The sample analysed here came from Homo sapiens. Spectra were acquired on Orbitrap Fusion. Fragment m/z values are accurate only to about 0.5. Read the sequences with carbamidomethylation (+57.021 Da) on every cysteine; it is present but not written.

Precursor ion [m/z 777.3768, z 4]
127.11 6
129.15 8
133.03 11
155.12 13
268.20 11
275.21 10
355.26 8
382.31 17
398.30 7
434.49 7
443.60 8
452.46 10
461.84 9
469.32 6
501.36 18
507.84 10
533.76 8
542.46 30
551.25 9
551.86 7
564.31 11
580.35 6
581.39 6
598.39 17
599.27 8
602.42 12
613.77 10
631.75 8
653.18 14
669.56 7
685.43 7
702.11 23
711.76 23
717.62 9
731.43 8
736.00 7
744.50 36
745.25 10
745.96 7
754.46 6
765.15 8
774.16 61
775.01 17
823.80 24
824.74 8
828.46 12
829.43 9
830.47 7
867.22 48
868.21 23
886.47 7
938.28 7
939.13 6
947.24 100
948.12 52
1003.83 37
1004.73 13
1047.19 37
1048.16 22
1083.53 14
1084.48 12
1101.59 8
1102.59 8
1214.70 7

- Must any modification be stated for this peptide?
  None to report.

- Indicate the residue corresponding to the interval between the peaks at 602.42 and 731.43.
  The gap amounts to 129.01; the matching residue is glutamate (E) at residue mass 129.04.

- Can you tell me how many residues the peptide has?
  29 residues in total.

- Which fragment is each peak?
  127.11 a2; 129.15 y1-H2O; 155.12 b2; 268.20 b3; 275.21 y2; 382.31 b4; 469.32 b5; 501.36 y4; 507.84 b10^2; 580.35 b6-H2O; 598.39 b6; 599.27 b6 M+1; 602.42 y5; 631.75 y17^3; 669.56 y18^3; 685.43 b7; 702.11 y12^2; 731.43 y6; 754.46 b8-H2O; 765.15 y14-H2O^2; 774.16 y14^2; 823.80 y15^2; 867.22 y16^2; 886.47 b9; 947.24 y17^2; 1003.83 y18^2; 1047.19 y19^2; 1083.53 b11-H2O; 1101.59 b11; 1214.70 b12

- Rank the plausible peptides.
  GPLNSESSNQSLCSVGSLSDKEVETPEKK - secure

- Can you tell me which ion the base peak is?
  The ion at m/z 947.24 is y17^2, corresponding to the last 17 residues (CSVGSLSDKEVETPEKK), charge 2+.

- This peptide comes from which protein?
  Serine/threonine-protein kinase tousled-like 2 (TLK2, Q86UE8), residues 28 to 56.

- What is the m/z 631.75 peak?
  m/z 631.75: y17^3, the last 17 residues (CSVGSLSDKEVETPEKK), charge 3+.

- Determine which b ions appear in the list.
  b2, b3, b4, b5, b6, b7, b9, b10, b11 and b12.